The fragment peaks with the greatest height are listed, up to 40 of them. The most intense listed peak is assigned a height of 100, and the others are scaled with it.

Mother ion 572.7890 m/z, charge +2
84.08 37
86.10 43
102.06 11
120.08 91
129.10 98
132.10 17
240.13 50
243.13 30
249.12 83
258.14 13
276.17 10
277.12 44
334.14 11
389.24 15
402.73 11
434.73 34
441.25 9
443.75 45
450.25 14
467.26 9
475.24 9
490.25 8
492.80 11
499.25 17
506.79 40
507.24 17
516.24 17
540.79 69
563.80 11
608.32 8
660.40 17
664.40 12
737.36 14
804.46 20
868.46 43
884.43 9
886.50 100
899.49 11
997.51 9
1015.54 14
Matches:
1. FEGM(ox)FKKEL (confidence 99%)
Theoretical neutral mass: 1143.5634 Da
Error: +0.0 ppm
Intensity explained: 63%
Bond coverage: 7 of 8
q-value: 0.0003
Protein: ER membrane protein complex subunit 3 (EMC3, Q9P0I2)
Location: 248-256
Observed mass: 1143.563 Da
Residues the ladder does not order: F5-K6
Identified fragments:
84.08 37 imm. K-NH3
86.10 43 imm. L/I
102.06 11 imm. E
120.08 91 imm. F
129.10 98 none
132.10 17 y1
240.13 50 KE-H2O internal
243.13 30 y2-H2O
249.12 83 a2
258.14 13 KE internal
276.17 10 FK internal
277.12 44 b2
334.14 11 b3
389.24 15 y3
402.73 11 y7-CH4SO^2+
434.73 34 y7^2+
441.25 9 none
443.75 45 none
450.25 14 none
467.26 9 y8-CH4SO^2+
475.24 9 none
490.25 8 y8-H2O^2+
492.80 11 none
499.25 17 y8^2+
506.79 40 none
507.24 17 b8^2+
516.24 17 none
540.79 69 parent-CH4SO^2+
563.80 11 none
608.32 8 none
660.40 17 none
664.40 12 y5
737.36 14 none
804.46 20 y7-CH4SO
868.46 43 y7
884.43 9 b7
886.50 100 none
899.49 11 none
997.51 9 y8
1015.54 14 none

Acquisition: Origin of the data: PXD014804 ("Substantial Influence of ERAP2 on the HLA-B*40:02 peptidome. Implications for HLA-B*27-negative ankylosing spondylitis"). Species of origin: Homo sapiens. The sample: strain: HMy2.C1R transfected with HLA-B*40:02; material: B lymphoblastoid cells; extract: HLA class I-bound peptides (W6/32 immunoaffinity, acid elution). Measurement was carried out with no protease digestion. Measured on Q Exactive (HCD).